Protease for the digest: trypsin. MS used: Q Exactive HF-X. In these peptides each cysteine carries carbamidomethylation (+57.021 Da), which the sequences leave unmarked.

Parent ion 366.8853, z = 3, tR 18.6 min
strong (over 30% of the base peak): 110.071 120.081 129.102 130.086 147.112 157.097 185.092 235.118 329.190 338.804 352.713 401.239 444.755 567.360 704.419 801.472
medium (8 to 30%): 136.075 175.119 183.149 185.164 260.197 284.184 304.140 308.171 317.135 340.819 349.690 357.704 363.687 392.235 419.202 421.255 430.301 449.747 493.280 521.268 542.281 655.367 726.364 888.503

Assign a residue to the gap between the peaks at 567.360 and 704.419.
Between the peaks lies a gap of 137.059, matching histidine (H), for which the residue mass is 137.059.

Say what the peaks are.
y1 = 147.112 | y2 = 260.197 | y4 = 430.301 | y5 = 567.360 | y5^2+ = 284.184 | y6 = 704.419 | y6^2+ = 352.713 | y7 = 801.472 | y7^2+ = 401.239 | y8 = 888.503 | y8^2+ = 444.755 | y9^2+ = 493.280 | y9^3+ = 329.190 | b7 = 726.364 | b7^2+ = 363.687 | y1-H2O = 129.102 | y1-NH3 = 130.086 | a2 = 183.149 | internal PS-CO = 157.097 | internal PS = 185.092 | internal PH = 235.118 | internal HGL = 308.171 | internal PSPH = 419.202 | internal HGLL = 421.255 | internal PHHGL = 542.281 | internal PHHGLL = 655.367 | imm(H) = 110.071

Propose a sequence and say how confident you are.
LPSPHHGLLK
Posterior probability: 0.99